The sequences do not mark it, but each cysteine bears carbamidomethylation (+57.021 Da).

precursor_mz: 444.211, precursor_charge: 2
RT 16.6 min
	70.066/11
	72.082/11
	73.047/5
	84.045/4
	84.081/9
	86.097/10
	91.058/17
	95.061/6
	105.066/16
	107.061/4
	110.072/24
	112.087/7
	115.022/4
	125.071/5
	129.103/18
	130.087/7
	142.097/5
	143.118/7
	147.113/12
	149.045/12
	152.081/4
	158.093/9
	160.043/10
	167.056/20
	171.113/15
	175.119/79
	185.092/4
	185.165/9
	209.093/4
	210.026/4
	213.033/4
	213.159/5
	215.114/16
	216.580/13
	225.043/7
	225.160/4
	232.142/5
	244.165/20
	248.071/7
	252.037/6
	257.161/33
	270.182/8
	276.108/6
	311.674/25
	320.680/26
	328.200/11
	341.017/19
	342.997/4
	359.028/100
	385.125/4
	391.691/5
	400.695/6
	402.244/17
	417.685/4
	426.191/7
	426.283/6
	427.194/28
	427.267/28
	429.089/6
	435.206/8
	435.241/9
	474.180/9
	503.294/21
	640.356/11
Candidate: SCHTGLGR
Probability correct: 0.99
Molecular formula: C34H58N14O12S; Monoisotopic mass: 886.4079 Da; Bond coverage: 6 of 7; Order not shown by the fragments: G5-L6
Fragment annotation: y1 175.119, y6(2+) 320.680, y6-18(2+) 311.674, imm(H) 110.072, y5 503.294, y4 402.244, y2-17 215.114, y6 640.356, y3-17 328.200, imm(L/I) 86.097, y1-17 158.093, prec-18(2+) 435.206, b2 248.071, imm(R-17) 112.087, y7(2+) 400.695, y2 232.142, y7-18(2+) 391.691, b3 385.125

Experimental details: This one is from Mus musculus. The study asks whether glycolipid- and galectin-driven (GL-Lect) endocytosis operates in mouse intestinal enterocytes. Galectins in jejunum enterocyte lysates were enriched with lactose beads and identified by MS. His-tagged galectin-3 bound to jejunum (versus PBS alone) was pulled down with Ni-NTA to identify its binding partners. Sample details: strain: C57BL/6; material: jejunum enterocytes. Protein cleavage by trypsin. Fragmentation method: HCD.